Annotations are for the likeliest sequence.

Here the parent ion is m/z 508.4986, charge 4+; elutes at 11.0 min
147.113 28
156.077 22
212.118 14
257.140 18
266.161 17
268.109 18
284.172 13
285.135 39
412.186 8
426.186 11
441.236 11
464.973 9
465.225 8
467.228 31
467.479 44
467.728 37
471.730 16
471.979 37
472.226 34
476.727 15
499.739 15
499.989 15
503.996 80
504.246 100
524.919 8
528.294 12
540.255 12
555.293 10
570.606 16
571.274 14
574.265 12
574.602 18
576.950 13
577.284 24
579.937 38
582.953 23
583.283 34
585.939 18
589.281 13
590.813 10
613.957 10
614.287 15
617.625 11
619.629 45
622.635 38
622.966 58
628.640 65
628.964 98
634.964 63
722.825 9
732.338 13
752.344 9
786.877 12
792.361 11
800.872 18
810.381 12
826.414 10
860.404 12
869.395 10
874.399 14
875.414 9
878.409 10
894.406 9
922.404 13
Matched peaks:
- y1, 147.113
- b3-H2O 2+, 212.118
- a2, 257.140
- y2-H2O, 266.161
- y2, 284.172
- b2, 285.135
- b6 2+, 426.186
- b3, 441.236
- y14 4+, 471.730
- parent-H2O 4+, 503.996
- parent-NH3 4+, 504.246
- y4, 528.294
- y8 2+, 555.293
- y13 3+, 582.953
- y13 3+ M+1, 583.283
- y9 2+, 590.813
- y14 3+, 628.640
- b14 3+, 628.964
- b11 2+, 752.344
- y12-H2O 2+, 786.877
- b12-NH3 2+, 792.361
- b12 2+, 800.872
- b13 2+, 874.399
- a7, 894.406
- b7, 922.404
Candidates:
#1 FHRYSC[Carbamidomethyl]AHC[Carbamidomethyl]RKPFHK | 0.99
Modifications: carbamidomethylation on C6 and carbamidomethylation on C9
Elemental formula: C90H131N31O20S2
Intensity explained: 46%
Order not fixed by the main ion series: Y4-C6, H8-K11

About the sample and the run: The sample is from Homo sapiens. Recorded for this sample: strain: U2OS; treatment: hydroxyurea; time: 24 h; extract: His10-SUMO-2 conjugate purification (denaturing). Proteins were proteolysed with trypsin. How were the ions fragmented? By HCD.